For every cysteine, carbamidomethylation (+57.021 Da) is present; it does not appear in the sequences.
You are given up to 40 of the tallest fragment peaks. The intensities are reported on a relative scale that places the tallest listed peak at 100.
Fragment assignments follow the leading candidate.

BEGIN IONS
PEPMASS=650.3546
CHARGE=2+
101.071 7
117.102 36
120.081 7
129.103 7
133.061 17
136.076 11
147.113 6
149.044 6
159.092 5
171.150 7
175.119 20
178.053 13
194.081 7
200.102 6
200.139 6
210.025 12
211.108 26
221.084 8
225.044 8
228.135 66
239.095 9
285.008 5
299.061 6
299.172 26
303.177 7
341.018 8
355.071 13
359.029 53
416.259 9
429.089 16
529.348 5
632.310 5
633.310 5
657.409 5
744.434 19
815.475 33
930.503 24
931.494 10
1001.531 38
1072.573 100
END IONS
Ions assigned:
101.071,immonium Q
175.119,y(1)
200.102,QA internal
200.139,a(2)
211.108,b(2)-NH3
228.135,b(2)
299.172,b(3)
303.177,y(2)
416.259,y(3)
529.348,y(4)
657.409,y(5)
744.434,y(6)
815.475,y(7)
930.503,y(8)
1001.531,y(9)
1072.573,y(10)
Match: VQAADASQLLQR [almost certain]
Elemental formula: C54H94N18O19
Calculated monoisotopic mass: 1298.6943 Da
Share of listed intensity explained: 59%
Bond coverage: 10 of 11
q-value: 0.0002
Precursor neutral mass: 1298.695 Da
Residues whose order the peaks leave open: V1-Q2

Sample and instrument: Proteins were subjected to digestion with trypsin. Instrument of acquisition: Orbitrap Fusion. Fragment peaks have been charge-reduced to 1+ wherever their charge could be determined.